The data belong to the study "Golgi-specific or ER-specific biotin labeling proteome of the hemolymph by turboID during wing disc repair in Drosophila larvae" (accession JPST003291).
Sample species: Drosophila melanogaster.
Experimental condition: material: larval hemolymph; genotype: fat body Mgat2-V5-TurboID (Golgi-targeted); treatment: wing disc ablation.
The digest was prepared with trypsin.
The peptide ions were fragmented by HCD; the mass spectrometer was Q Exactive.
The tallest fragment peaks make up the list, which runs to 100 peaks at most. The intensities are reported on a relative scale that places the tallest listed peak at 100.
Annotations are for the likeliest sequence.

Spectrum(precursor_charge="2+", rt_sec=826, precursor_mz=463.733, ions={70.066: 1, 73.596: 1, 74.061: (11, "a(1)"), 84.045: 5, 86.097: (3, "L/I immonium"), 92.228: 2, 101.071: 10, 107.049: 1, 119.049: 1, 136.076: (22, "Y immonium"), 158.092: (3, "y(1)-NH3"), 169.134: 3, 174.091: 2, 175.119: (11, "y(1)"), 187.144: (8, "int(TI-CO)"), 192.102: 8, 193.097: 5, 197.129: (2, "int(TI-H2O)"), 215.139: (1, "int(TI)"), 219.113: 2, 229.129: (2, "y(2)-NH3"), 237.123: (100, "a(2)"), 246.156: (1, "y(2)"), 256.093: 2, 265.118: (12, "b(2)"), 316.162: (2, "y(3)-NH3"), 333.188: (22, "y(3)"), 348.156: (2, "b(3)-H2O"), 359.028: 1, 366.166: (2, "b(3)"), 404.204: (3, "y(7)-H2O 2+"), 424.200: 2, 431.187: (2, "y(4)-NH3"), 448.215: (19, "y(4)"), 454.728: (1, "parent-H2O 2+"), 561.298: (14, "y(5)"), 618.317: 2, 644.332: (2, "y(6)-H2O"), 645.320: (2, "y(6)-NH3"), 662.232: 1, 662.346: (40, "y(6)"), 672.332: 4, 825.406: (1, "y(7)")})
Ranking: {"TYTIDSAR": "confident"}
Mods: none
Calculated monoisotopic mass: 925.4505 Da
Intensity explained: 84%
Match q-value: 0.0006
Taxon: Drosophila melanogaster
Observed mass: 925.451 Da
Specificity: one end was not made by the enzyme
Residues whose order the peaks leave open: none